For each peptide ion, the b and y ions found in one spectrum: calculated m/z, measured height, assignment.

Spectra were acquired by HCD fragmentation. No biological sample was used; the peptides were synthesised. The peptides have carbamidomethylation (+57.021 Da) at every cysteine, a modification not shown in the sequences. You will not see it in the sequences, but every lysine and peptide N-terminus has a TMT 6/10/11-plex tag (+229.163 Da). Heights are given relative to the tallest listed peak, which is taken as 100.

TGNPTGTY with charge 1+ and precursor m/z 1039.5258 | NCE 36
1. 182.081(3) y1
2. 283.129(2) y2
3. 331.218(21) b1
4. 388.239(29) b2
5. 441.198(1) y4
6. 502.282(100) b3
7. 538.251(12) y5
8. 599.335(13) b4
9. 700.383(15) b5
10. 757.404(12) b6
11. 858.452(6) b7

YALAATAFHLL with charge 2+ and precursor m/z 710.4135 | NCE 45
1. 245.186(3) y2
2. 382.245(7) y3
3. 393.234(36) b1
4. 464.271(70) b2
5. 577.355(91) b3
6. 648.392(100) b4
7. 719.429(75) b5
8. 820.477(63) b6
9. 891.514(25) b7
10. 1038.582(4) b8

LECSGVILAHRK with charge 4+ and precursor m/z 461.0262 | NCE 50
1. 266.692(2) y2++
2. 335.222(4) y3++
3. 343.254(100) b1
4. 370.740(10) y4++
5. 376.276(32) y1
6. 427.282(15) y5++
7. 472.297(69) b2
8. 483.824(12) y6++
9. 532.377(2) y2
10. 533.358(2) y7++
11. 561.869(2) y8++
12. 632.328(16) b3
13. 669.436(1) y3
14. 719.360(11) b4
15. 740.473(3) y4
16. 776.381(13) b5
17. 853.557(3) y5

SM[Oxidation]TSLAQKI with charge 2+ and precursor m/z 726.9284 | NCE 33
1. 317.202(46) b1
2. 464.238(20) b2
3. 489.360(42) y2
4. 565.285(14) b3
5. 617.418(42) y3
6. 661.381(100) b8++
7. 688.456(64) y4
8. 765.401(24) b5
9. 801.540(27) y5
10. 836.439(22) b6
11. 888.572(63) y6
12. 964.497(11) b7
13. 989.619(29) y7
14. 1136.655(11) y8

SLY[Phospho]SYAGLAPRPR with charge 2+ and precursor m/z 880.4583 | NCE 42
1. 175.119(29) y1
2. 272.172(49) y2
3. 317.202(100) b1
4. 430.286(76) b2
5. 525.326(21) y4
6. 596.363(8) y5
7. 673.316(18) b3
8. 760.348(11) b4
9. 766.468(12) y7
10. 793.402(7) b12++
11. 837.505(13) y8
12. 923.411(13) b5
13. 994.448(15) b6
14. 1051.470(31) b7
15. 1087.601(7) y10
16. 1164.554(11) b8
17. 1235.591(8) b9